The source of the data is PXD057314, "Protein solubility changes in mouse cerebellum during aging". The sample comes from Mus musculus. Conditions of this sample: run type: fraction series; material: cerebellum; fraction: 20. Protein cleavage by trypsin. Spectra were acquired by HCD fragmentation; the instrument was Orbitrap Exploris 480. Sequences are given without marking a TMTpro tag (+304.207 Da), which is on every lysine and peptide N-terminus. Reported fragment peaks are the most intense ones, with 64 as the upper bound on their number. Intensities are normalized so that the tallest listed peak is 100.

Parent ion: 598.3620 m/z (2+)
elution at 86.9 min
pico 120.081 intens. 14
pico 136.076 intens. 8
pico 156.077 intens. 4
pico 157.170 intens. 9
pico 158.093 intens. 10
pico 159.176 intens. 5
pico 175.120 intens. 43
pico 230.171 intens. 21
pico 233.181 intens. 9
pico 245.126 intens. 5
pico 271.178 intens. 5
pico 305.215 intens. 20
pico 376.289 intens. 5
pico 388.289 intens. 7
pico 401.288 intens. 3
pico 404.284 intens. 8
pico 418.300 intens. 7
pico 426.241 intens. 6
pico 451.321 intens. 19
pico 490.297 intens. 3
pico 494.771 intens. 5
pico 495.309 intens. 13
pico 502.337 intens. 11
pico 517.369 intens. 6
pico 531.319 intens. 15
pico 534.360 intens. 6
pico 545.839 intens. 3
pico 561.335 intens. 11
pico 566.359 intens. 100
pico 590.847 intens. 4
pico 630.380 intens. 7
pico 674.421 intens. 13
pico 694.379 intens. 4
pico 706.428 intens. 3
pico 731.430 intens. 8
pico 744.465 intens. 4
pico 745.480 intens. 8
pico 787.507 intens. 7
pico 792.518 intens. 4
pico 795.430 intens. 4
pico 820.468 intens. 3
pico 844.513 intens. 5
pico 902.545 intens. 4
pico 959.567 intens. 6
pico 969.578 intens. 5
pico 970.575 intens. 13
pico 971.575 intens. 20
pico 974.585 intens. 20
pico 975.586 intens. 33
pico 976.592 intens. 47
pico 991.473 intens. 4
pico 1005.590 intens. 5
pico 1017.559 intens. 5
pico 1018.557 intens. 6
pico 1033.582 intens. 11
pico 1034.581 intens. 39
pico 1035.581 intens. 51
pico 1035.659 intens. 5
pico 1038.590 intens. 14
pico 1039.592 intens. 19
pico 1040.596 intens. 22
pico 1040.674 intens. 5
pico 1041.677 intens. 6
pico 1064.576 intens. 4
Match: ANALLFSR
Match confidence: good
Mods: only the fixed ones | Formula: C48[13C]7H91N13[15N]2O14 | Precursor mass error: +4.1 ppm | Explained intensity: 17% | Backbone bonds with an ion: 6 of 7 | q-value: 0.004 | Measured neutral mass: 1194.709 Da
Ion assignments: imm(F) (120.081); y1-17 (158.093); y1 (175.120); y2-17 (245.126); cleaved tag (305.215); b2 (490.297); b3 (561.335); b4 (674.421); y6 (706.428); b5 (787.507); y7 (820.468)